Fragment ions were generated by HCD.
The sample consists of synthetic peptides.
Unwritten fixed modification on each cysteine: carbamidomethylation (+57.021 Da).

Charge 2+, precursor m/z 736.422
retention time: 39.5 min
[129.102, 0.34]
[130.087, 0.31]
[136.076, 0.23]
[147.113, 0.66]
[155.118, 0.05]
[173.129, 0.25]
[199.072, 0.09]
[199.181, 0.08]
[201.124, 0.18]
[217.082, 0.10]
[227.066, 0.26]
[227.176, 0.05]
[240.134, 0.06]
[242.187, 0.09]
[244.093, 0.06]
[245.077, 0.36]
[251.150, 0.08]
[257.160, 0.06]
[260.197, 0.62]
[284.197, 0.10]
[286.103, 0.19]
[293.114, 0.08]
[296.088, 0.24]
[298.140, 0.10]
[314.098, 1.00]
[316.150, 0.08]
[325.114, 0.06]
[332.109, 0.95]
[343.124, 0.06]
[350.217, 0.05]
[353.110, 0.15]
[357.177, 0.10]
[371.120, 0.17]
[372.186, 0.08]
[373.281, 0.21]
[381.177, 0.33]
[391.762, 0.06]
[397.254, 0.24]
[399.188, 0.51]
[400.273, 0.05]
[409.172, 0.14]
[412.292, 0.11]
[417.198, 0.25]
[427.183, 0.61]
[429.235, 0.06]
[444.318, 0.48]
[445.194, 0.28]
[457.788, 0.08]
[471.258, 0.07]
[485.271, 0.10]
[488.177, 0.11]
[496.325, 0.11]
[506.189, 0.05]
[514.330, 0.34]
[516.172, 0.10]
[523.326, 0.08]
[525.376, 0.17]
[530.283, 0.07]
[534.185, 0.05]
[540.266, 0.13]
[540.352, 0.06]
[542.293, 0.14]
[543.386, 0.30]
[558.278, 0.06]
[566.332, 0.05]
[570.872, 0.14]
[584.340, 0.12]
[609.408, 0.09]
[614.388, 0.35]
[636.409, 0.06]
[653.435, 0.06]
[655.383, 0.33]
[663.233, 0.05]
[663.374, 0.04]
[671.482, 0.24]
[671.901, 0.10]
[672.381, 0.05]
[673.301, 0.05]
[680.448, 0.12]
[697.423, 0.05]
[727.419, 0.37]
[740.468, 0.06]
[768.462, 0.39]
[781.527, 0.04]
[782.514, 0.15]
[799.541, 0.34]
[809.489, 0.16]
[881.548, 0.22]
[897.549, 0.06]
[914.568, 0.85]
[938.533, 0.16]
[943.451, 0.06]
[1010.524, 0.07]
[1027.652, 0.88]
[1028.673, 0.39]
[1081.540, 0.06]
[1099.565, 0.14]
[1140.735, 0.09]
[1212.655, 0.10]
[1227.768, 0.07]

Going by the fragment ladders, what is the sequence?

Precursor (2+) at m/z 736.422: neutral mass 1470.829 Da.

y ions read from the C-terminal end; the starting point is water plus a proton (19.018):
y1 147.113: +128.095 = K
y2 260.197: +113.084 = L/I
y3 373.281: +113.084 = L/I
y4 444.318: +71.037 = A
y5 543.386: +99.068 = V
y6 671.482: +128.096 = K
y7 799.541: +128.059 = Q
y8 914.568: +115.027 = D
y9 1027.652: +113.084 = L/I
y10 1140.735: +113.083 = L/I
y11 1227.768: +87.033 = S
From: last y ion; to: whole peptide (MH+); difference: 244.07 = a gap, perhaps D + E, or M(+15.99) + P

b series, read from the N-terminus, beginning at a proton (1.007):
b2 245.077: +244.070 = a gap, perhaps D + E, or M(+15.99) + P
b3 332.109: +87.032 = S
b4 445.194: +113.085 = L/I
b5 558.278: +113.084 = L/I
b6 673.301: +115.023 = D
b 1099.565: +426.264 = an unread stretch
b 1212.655: +113.090 = L/I
From the final b ion to the whole peptide (MH+ minus water): 241.17 = a gap, perhaps K + L/I

Result: {244.070}SLLDQKVALLK, incomplete where a mass is shown. Leu and Ile weigh the same, so both are written L.

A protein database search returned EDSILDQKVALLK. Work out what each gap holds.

ED weighs 244.070, for the gap of 244.070.
Peptide mass: 1470.829 Da (calculated).

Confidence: confident
Labelled peaks:
y1	147.113
y2	260.197
y3	373.281
y4	444.318
y5	543.386
y6	671.482
y7	799.541
y7^2	400.273
y8	914.568
y8^2	457.788
y9	1027.652
y9^2	514.330
y10	1140.735
y10^2	570.872
y11	1227.768
y11^2	614.388
y12^2	671.901
b2	245.077
b3	332.109
b4	445.194
b5	558.278
b6	673.301
b10	1099.565
b11	1212.655
b12^2	663.374
y1-H2O	129.102
y1-NH3	130.087
y2-H2O	242.187
y7-NH3	782.514
y7-NH3^2	391.762
y8-NH3	897.549
b2-H2O	227.066
b3-H2O	314.098
b4-H2O	427.183
b5-H2O	540.266
b9-H2O	1010.524
a2	217.082
a4	417.198
a5	530.283
p-H2O^2	727.419
int(SI-CO)	173.129
int(IL-CO)	199.181
int(SI)	201.124
int(IL)	227.176
int(DQ)	244.093
int(QK)	257.160
int(VAL)	284.197
int(DSI-H2O)	298.140
int(DSI)	316.150
int(LDQ)	357.177
int(DQK)	372.186
int(KVAL)	412.292
int(DSIL)	429.235
int(DQKV)	471.258
int(LDQK)	485.271